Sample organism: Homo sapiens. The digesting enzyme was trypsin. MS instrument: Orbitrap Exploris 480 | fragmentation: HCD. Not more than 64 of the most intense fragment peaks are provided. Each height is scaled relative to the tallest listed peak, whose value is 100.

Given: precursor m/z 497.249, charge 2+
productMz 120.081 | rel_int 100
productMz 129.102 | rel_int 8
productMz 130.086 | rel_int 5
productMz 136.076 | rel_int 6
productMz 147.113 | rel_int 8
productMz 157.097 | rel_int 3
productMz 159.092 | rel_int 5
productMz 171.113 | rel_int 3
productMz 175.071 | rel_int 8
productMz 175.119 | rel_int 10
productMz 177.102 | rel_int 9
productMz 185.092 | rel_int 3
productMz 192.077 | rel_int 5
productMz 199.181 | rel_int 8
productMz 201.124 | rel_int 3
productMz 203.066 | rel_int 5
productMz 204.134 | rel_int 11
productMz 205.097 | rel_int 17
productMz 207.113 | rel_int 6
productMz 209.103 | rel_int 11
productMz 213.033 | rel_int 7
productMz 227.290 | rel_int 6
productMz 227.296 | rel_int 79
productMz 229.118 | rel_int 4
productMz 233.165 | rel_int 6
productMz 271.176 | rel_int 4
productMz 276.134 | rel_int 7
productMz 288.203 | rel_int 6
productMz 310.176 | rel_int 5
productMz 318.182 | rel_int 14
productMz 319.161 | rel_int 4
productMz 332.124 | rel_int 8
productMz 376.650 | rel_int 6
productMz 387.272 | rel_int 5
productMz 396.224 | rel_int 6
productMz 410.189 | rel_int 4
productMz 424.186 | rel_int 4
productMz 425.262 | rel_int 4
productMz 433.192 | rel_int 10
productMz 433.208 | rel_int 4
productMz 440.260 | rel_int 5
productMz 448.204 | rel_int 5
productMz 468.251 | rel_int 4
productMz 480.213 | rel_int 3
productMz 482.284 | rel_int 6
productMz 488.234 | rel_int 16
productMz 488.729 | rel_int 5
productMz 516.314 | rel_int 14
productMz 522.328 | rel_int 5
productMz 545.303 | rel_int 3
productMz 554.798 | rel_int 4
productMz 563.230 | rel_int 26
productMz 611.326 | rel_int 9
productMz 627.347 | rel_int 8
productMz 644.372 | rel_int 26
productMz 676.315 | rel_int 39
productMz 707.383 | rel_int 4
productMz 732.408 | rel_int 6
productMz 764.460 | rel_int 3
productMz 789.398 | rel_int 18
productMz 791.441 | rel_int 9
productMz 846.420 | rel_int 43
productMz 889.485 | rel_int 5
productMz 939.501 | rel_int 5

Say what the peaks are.
imm F (120.081), y1-H2O (129.102), y1-NH3 (130.086), y1 (147.113), int. GL (171.113), a2 (177.102), int. LD-CO (201.124), y2 (204.134), b2 (205.097), int. LD (229.118), b3 (318.182), y3 (319.161), y4 (448.204), y5 (563.230), y6 (676.315), y7 (789.398), y8 (846.420)

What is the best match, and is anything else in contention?
FGLLDEDGK (prob. 99%)